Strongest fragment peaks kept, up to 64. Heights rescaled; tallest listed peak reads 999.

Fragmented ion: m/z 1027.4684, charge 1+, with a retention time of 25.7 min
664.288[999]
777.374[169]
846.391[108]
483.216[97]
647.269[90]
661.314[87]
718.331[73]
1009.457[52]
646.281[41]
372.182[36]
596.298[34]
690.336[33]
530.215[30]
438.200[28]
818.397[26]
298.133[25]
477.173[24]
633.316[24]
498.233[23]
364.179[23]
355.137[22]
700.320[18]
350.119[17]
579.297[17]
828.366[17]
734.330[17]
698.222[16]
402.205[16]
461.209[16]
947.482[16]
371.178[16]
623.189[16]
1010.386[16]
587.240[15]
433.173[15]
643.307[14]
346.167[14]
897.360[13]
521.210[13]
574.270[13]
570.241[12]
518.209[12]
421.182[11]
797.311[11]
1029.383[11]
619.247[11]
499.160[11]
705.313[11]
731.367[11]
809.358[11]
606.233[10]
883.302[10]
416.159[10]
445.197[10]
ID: SYLPEAGQY - confident
Modified residues: none
Bond coverage: 6 of 8
Residues the ladder does not order: S1-Y2, P4-E5
Peak labels:
* 298.133 = internal PEA
* 364.179 = b3
* 438.200 = y4
* 483.216 = internal PEAGQ
* 633.316 = a6
* 643.307 = b6-H2O
* 646.281 = y6-H2O
* 647.269 = y6-NH3
* 661.314 = b6
* 664.288 = y6
* 690.336 = a7
* 700.320 = b7-H2O
* 718.331 = b7
* 777.374 = y7
* 818.397 = a8
* 828.366 = b8-H2O
* 846.391 = b8
* 1009.457 = prec-H2O

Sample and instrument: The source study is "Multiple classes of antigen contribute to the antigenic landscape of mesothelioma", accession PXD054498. Sample source (organism): Homo sapiens. Experimental condition: material: pleural effusion cells; clinical group: epithelioid malignant pleural mesothelioma; extract: HLA class I peptides (W6/32 immunoprecipitation). Data were acquired on peptides that had not been treated with a protease. Mass spectrometer: Bruker Daltonics timsTOF series.